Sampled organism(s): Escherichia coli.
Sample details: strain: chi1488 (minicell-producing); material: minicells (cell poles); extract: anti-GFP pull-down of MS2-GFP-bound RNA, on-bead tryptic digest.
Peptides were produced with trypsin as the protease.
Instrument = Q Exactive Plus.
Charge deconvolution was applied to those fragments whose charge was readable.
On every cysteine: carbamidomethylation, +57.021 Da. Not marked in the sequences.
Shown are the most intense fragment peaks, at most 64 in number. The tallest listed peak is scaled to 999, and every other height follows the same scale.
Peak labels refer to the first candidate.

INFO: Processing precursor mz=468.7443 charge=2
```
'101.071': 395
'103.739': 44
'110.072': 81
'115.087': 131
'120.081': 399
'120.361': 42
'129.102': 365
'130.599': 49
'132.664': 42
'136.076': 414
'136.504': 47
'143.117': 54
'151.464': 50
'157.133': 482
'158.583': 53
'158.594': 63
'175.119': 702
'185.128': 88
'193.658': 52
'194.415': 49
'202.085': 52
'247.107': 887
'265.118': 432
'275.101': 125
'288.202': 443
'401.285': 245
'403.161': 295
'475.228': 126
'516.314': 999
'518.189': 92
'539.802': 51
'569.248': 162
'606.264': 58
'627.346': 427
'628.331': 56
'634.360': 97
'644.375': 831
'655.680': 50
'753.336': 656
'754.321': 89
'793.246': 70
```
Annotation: 175.119 is y1 +R, 288.202 is y2 +I, 401.285 is y3 +I, 516.314 is y4 +D, 644.375 is y5 +Q, 627.346 is y5-NH3, 275.101 is b2-H2O, 403.161 is b3-H2O, 518.189 is b4-H2O, 265.118 is a2, 101.071 is Q immonium, 136.076 is Y immonium
Sequences that fit:
#1 EYQDIIR | 99%
PTMs: none
Elemental formula: C41H65N11O14
Bonds covered: 5 of 6
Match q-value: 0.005